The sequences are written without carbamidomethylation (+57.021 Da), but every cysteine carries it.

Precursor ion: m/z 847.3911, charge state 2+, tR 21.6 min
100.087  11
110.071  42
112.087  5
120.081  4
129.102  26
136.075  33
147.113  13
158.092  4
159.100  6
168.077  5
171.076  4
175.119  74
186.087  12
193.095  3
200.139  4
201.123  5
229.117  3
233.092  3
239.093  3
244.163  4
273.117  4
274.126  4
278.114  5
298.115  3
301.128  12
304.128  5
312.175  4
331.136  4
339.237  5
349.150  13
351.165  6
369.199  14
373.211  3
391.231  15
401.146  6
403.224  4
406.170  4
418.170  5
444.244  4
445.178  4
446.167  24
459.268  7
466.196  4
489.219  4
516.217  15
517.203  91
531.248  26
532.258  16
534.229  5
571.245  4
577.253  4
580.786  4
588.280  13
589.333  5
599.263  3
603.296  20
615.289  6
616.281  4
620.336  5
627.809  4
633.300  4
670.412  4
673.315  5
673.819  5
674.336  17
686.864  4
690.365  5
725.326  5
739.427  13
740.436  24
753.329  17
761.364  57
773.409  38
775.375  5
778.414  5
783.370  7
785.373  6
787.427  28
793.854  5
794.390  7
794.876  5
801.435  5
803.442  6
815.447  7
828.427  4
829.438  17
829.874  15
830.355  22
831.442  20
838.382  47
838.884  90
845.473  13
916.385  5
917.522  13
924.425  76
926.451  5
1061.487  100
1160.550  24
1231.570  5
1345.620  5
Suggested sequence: QGYNAVHYSAAYGHR
Assignment confidence: almost certain, 99%
Alternative assignments: none
PTMs: none; Calculated mass: 1692.7757 Da; Share of listed intensity explained: 65%; Protein's organism: Homo sapiens; Order not fixed by the main ion series: N4-A5
Ions assigned: 110.071 imm(H), 112.087 imm(R-NH3), 136.075 imm(Y), 158.092 a2+, 168.077 b2-H2O+, 175.119 y1+, 186.087 b2+, 278.114 int YN, 301.128 int HY, 312.175 y2+, 331.136 b3-H2O+, 349.150 b3+, 369.199 y3+, 406.170 int GYNA, 445.178 b4-H2O+, 446.167 b4-NH3+, 516.217 b5-H2O+, 517.203 b5-NH3+, 531.248 y9++, 532.258 y4+, 534.229 b5+, 580.786 y10++, 603.296 y5+, 615.289 b6-H2O+, 616.281 b6-NH3+, 633.300 b6+, 673.315 y12++, 673.819 y12++ iso1, 674.336 y6+, 753.329 b7-NH3+, 761.364 y7+, 783.370 y14++, 838.382 parent-H2O++, 838.884 parent-NH3++, 916.385 b8-NH3+, 924.425 y8+, 1061.487 y9+, 1160.550 y10+, 1345.620 y12+

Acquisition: Organism(s): Homo sapiens. Recorded for this sample: run type: fraction series; strain: MHCC97H; material: cells; health: hepatocellular carcinoma; method: Q Exactive, data-dependent LC-MS/MS. Which fragmentation method? HCD.